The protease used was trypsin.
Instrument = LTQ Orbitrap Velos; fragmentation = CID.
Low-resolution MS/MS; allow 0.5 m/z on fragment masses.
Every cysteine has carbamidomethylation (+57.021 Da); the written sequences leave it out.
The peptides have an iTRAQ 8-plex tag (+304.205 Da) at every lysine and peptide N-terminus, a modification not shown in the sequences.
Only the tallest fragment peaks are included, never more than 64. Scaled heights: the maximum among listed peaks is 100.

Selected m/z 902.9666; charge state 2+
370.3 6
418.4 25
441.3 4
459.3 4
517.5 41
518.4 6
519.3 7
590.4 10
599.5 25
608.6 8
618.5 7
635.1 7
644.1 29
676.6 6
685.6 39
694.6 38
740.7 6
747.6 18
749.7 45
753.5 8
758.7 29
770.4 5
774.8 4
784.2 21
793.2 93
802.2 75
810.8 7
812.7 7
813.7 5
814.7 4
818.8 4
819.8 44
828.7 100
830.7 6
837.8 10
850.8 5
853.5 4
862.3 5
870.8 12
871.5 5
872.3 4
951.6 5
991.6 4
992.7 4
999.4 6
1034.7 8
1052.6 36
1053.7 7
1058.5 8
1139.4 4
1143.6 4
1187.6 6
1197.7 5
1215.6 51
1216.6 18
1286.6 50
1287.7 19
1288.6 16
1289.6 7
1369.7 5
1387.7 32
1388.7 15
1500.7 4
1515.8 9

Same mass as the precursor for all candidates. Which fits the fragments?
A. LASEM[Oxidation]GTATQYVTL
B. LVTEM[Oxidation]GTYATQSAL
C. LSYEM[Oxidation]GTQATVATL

B - LVTEM[Oxidation]GTYATQSAL.

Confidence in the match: 0.99
Assignments:
| m/z | ion |
|---|---|
| 1215.6 | b8 |
| 1286.6 | b9 |
| 517.5 | b2 |
| 1052.6 | b7 |
| 1387.7 | y13 |
| 418.4 | b1 or y4 |
| 1287.7 | b9 M+1 |
| 1216.6 | b8 M+1 |
| 747.6 | b4 |
| 1388.7 | y13 M+1 |
| 590.4 | y6 or a3 |
| 1515.8 | b11 |
| 1034.7 | b7-H2O |
| 753.5 | y7 |
| 1058.5 | y10 |
| 1053.7 | b7 M+1 |
| 618.5 | b3 |
| 519.3 | y5 |
| 518.4 | b2 M+1 |
| 1187.6 | y11 |
| 951.6 | b6 |
| 1197.7 | b8-H2O |